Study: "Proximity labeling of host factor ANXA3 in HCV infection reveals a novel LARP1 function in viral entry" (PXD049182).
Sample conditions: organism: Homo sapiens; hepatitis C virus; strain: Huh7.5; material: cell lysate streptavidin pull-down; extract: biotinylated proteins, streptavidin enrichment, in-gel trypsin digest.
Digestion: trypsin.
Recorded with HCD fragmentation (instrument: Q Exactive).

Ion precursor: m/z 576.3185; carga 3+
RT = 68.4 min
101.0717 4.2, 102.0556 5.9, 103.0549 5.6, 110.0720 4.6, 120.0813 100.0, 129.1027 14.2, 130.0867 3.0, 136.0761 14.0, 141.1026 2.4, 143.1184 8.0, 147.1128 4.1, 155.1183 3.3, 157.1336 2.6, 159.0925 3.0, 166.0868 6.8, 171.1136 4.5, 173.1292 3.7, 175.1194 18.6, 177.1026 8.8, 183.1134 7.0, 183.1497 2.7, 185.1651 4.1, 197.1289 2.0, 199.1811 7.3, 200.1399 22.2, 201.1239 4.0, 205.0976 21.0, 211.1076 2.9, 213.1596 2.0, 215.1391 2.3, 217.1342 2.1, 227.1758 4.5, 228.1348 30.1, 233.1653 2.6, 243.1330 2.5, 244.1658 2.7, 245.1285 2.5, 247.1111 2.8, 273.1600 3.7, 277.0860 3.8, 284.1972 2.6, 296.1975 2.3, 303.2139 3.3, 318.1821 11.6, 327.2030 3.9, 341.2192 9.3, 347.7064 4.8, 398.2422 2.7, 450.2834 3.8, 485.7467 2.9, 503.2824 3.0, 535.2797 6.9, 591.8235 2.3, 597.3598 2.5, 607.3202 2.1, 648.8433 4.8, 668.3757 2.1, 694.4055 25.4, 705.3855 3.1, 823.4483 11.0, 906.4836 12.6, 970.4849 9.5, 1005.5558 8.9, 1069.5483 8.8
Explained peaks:
175.1194: y(1) +R
303.2139: y(2) +K
450.2834: y(3) +F
694.4055: y(5) +PF
347.7064: y(5)++
823.4483: y(6) +E
970.4849: y(7) +M(ox)
485.7467: y(7)++
1069.5483: y(8) +V
535.2797: y(8)++
591.8235: y(9)++ +I
648.8433: y(10)++ +N
705.3855: y(11)++ +L
205.0976: b(2) +FG
318.1821: b(3) +L
217.1342: y(3)-NH3++
906.4836: y(7)-CH4SO
1005.5558: y(8)-CH4SO
503.2824: y(8)-CH4SO++
177.1026: a(2)
143.1184: internal-GL-CO
171.1136: internal-GL
185.1651: internal-IV-CO
199.1811: internal-LL-CO
200.1399: internal-LN-CO
213.1596: internal-IV
227.1758: internal-LL
228.1348: internal-LN
245.1285: internal-PF
247.1111: internal-VM(ox)
277.0860: internal-M(ox)E
284.1972: internal-GLL
327.2030: internal-NIV
341.2192: internal-LLN
398.2422: internal-GLLN
102.0556: Imm-E
120.0813: Imm-F
Rank 1: FGLLNIVM(ox)EPFFKR
Match confidence: high
Close rivals: n/a
Mods: oxidation on M8; Molecular formula: C83H127N19O19S; Monoisotopic mass: 1725.9276 Da; Precursor error: +3.5 ppm; Intensity explained: 78%; Bonds covered: 11 of 13; Protein: Dihydroxyacetone phosphate acyltransferase (GNPAT, O15228); Observed mass: 1725.934 Da